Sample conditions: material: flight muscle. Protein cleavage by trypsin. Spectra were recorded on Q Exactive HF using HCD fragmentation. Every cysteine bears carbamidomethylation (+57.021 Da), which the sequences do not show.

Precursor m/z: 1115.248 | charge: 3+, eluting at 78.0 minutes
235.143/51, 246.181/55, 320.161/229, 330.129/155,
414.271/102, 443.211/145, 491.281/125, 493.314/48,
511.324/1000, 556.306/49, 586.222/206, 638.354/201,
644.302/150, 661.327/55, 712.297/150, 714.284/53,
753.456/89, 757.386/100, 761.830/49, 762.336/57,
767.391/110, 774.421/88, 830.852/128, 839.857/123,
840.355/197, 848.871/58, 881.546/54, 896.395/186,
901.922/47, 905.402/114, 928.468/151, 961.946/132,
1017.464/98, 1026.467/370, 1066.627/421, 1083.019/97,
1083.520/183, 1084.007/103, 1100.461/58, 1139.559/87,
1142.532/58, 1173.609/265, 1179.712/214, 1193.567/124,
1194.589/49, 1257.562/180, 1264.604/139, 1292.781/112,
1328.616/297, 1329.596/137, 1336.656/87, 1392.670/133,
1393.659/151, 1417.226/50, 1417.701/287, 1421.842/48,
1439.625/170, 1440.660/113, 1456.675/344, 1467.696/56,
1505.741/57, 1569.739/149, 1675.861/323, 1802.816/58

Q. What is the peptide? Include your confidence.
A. AFDHDGAGSIEHADVSSILEILGQKLEPPAVK
Reliability: 99%

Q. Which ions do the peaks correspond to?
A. 246.181 y2 | 414.271 y4 | 511.324 y5 | 586.222 b5 | 712.297 b14²⁺ | 714.284 b7 | 753.456 y7 | 761.830 b15²⁺ | 762.336 b15²⁺+i | 839.857 b17-H2O²⁺ | 840.355 b17-H2O²⁺+i | 848.871 b17²⁺ | 881.546 y8 | 896.395 b18-H2O²⁺ | 905.402 b18²⁺ | 961.946 b19²⁺ | 1017.464 b20-H2O²⁺ | 1026.467 b20²⁺ | 1066.627 y10 | 1083.019 b21²⁺ | 1083.520 b21²⁺+i | 1100.461 b11 | 1139.559 b22²⁺ | 1179.712 y11 | 1292.781 y12 | 1421.842 y13 | 1505.741 b29-NH3²⁺

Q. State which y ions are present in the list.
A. y2, y4, y5, y7, y8, y10, y11, y12 and y13.

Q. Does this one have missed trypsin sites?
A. 1 altogether: after K25.

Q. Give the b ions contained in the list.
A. b5, b7, b11, b14, b15, b17, b18, b19, b20, b21 and b22.